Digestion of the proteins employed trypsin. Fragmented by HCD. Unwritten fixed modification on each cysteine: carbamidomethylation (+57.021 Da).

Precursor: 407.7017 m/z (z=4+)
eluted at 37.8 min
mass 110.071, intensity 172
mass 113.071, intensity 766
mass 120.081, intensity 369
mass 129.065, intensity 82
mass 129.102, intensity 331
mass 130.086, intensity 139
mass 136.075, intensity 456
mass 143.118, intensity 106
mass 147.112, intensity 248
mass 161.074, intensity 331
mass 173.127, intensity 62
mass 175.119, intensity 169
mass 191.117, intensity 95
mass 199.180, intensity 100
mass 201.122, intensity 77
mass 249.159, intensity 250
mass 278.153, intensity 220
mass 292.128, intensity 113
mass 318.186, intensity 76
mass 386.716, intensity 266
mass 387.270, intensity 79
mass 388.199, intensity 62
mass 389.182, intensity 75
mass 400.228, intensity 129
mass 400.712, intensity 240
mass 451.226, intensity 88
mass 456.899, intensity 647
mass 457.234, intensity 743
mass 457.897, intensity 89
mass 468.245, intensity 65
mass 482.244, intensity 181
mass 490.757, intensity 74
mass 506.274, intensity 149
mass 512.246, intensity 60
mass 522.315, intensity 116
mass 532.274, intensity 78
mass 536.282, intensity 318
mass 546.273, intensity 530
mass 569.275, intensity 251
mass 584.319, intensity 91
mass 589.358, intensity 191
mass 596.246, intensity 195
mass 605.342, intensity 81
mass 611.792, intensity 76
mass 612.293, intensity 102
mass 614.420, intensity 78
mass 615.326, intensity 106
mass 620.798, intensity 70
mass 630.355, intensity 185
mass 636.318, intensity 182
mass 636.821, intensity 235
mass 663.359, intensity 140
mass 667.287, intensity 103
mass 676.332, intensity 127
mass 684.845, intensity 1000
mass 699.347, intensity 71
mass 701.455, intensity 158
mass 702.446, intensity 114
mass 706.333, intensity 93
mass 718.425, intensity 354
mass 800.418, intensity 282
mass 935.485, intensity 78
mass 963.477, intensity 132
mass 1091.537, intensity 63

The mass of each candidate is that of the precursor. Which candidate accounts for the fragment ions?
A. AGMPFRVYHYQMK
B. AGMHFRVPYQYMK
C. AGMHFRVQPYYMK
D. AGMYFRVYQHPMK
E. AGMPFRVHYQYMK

Candidate A. Ion types: b and y; matched: 9 for A, 6 for B, 5 for C, 5 for D and 7 for E.

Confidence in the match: confident, 99%
Annotation: y10++ = 684.845 | y10+++ isotope = 457.234 | y10+++ = 456.899 | imm(Y) = 136.075 | imm(F) = 120.081 | y1-H2O = 129.102 | int PFRVYH = 800.418 | y4 = 569.275 | y1 = 147.112 | y9++ isotope = 636.821 | y2 = 278.153 | y9++ = 636.318 | imm(H) = 110.071 | int PFRVY = 663.359 | y1-NH3 = 130.086 | y10-NH3++ = 676.332 | b10++ isotope = 612.293 | y5 = 706.333 | b2 = 129.065 | b10++ = 611.792 | y3-NH3 = 389.182 | y3-H2O = 388.199